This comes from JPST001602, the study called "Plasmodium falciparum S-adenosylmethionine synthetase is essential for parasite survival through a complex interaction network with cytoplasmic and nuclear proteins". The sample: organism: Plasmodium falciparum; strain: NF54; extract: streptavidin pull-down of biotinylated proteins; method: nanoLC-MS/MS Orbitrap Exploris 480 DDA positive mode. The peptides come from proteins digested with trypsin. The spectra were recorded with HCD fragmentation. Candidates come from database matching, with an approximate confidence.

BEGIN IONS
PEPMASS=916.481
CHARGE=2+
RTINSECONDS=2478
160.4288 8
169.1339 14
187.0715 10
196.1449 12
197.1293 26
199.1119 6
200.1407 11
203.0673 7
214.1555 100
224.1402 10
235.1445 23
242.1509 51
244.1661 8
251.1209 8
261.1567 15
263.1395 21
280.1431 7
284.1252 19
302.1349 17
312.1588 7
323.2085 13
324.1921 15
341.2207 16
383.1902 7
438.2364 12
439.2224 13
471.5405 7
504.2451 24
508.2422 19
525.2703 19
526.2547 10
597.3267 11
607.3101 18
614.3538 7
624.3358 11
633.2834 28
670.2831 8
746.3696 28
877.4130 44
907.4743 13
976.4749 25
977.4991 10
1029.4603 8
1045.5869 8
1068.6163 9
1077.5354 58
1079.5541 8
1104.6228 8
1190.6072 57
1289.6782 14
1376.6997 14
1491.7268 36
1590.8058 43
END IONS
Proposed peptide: QIVDSVLTVMLENENK (prob. 99%)
Mods: none; Elemental formula: C78H134N20O28S
Peak identities: 203.0673 (int(DS)), 214.1555 (a2), 224.1402 (b2-H2O), 242.1509 (b2), 261.1567 (y2), 284.1252 (int(VDS-H2O)), 302.1349 (int(VDS)), 323.2085 (b3-H2O), 324.1921 (b3-NH3), 341.2207 (b3), 438.2364 (b4-H2O), 439.2224 (b4-NH3), 504.2451 (y4), 525.2703 (b5-H2O), 526.2547 (b5-NH3), 624.3358 (b6-H2O), 633.2834 (y5), 746.3696 (y6), 877.4130 (y7), 907.4743 (p-H2O^2), 976.4749 (y8), 1077.5354 (y9), 1190.6072 (y10), 1289.6782 (y11), 1376.6997 (y12), 1491.7268 (y13), 1590.8058 (y14)